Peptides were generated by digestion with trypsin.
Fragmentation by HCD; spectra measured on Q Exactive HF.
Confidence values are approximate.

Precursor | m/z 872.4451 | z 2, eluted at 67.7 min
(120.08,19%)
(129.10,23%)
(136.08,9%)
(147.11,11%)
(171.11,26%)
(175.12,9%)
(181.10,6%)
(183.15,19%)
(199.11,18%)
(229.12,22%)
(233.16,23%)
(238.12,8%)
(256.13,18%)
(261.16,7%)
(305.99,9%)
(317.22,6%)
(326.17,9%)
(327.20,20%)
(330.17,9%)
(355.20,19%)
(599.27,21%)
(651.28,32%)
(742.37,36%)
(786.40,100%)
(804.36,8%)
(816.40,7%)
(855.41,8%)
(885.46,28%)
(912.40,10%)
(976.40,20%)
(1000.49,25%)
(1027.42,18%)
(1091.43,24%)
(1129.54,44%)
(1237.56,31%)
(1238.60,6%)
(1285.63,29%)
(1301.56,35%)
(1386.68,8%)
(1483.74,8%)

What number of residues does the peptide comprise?
Length: 16 residues.

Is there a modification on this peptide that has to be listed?
None.

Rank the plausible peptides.
IFPTGVEDVPNEEGLK (firm)

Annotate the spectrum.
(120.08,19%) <immonium F>
(129.10,23%) <y1-H2O>
(136.08,9%) <none>
(147.11,11%) <y1>
(171.11,26%) <internal-GL>
(175.12,9%) <none>
(181.10,6%) <internal-PT-H2O>
(183.15,19%) <none>
(199.11,18%) <internal-PT>
(229.12,22%) <internal-VE>
(233.16,23%) <a2>
(238.12,8%) <internal-PTG-H2O>
(256.13,18%) <internal-PTG>
(261.16,7%) <b2>
(305.99,9%) <none>
(317.22,6%) <y3>
(326.17,9%) <none>
(327.20,20%) <none>
(330.17,9%) <none>
(355.20,19%) <internal-PTGV>
(599.27,21%) <internal-PTGVED>
(651.28,32%) <none>
(742.37,36%) <y14^2+>
(786.40,100%) <y7>
(804.36,8%) <none>
(816.40,7%) <none>
(855.41,8%) <none>
(885.46,28%) <y8>
(912.40,10%) <none>
(976.40,20%) <none>
(1000.49,25%) <y9>
(1027.42,18%) <none>
(1091.43,24%) <none>
(1129.54,44%) <y10>
(1237.56,31%) <none>
(1238.60,6%) <none>
(1285.63,29%) <y12>
(1301.56,35%) <none>
(1386.68,8%) <y13>
(1483.74,8%) <y14>